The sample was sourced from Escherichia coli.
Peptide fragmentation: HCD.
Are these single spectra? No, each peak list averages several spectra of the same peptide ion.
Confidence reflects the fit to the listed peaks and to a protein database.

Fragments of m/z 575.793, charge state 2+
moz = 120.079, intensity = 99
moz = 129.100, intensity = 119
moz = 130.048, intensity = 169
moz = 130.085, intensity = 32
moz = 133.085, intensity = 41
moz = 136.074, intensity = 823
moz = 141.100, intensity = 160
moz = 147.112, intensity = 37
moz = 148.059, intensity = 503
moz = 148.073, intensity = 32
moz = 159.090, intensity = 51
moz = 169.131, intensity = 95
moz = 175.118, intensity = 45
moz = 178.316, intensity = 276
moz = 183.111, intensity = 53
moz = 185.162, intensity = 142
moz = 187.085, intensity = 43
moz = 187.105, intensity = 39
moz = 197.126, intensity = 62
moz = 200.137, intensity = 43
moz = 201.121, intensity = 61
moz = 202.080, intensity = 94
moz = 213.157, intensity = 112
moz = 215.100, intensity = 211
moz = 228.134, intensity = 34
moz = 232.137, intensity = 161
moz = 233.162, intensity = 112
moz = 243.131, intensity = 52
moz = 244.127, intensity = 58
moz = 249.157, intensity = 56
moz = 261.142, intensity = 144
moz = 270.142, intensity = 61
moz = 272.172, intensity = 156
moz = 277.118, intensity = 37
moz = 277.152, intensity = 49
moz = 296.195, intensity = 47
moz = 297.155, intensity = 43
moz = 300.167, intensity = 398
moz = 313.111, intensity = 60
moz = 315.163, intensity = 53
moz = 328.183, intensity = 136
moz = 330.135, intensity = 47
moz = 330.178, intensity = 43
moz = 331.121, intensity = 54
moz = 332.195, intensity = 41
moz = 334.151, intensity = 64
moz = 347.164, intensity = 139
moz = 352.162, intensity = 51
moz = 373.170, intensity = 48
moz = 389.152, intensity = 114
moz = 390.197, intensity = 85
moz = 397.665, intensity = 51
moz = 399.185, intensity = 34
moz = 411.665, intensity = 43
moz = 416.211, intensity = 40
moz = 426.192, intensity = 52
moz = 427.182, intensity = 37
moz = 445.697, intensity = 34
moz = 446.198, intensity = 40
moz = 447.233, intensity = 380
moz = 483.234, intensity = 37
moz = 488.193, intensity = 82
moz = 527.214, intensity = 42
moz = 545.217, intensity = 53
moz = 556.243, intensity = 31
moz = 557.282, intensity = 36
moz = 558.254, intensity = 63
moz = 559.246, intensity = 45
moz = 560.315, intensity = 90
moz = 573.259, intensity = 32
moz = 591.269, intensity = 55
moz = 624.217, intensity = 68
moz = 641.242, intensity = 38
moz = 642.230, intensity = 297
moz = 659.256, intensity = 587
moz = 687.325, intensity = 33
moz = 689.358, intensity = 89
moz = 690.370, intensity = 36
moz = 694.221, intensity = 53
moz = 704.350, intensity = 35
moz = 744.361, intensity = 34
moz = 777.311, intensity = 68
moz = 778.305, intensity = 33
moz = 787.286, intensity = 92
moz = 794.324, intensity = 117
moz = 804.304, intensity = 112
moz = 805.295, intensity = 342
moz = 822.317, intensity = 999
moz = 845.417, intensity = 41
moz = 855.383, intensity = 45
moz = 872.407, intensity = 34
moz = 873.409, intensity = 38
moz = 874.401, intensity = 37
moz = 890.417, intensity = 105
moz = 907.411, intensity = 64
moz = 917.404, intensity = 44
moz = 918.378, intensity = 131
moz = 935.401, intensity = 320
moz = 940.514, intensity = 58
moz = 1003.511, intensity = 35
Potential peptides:
1) LWFIESNIE (prob. 0.99)
PTMs: none
Chemical formula: C55H79N11O16
Calculated monoisotopic mass: 1149.5706 Da
Protein match: DNA protection during starvation protein (dps, P0ABT2)
Protein's organism: Escherichia coli
Residues the ladder does not order: L1-W2, S6-N7
Fragment assignments:
- 148.059: y1
- 261.142: y2
- 300.167: b2
- 447.233: b3
- 560.315: b4
- 689.358: b5
- 1003.511: b8
- 130.048: y1-H2O
- 243.131: y2-H2O
- 873.409: b7-NH3
- 272.172: a2
- 297.155: SNI-H2O internal
- 313.111: ESN-H2O internal
- 315.163: SNI internal
- 331.121: ESN internal
- 390.197: FIE internal
- 120.079: immonium F
- 159.090: immonium W
- 690.370: b5 M+1
- 874.401: b7-NH3 M+1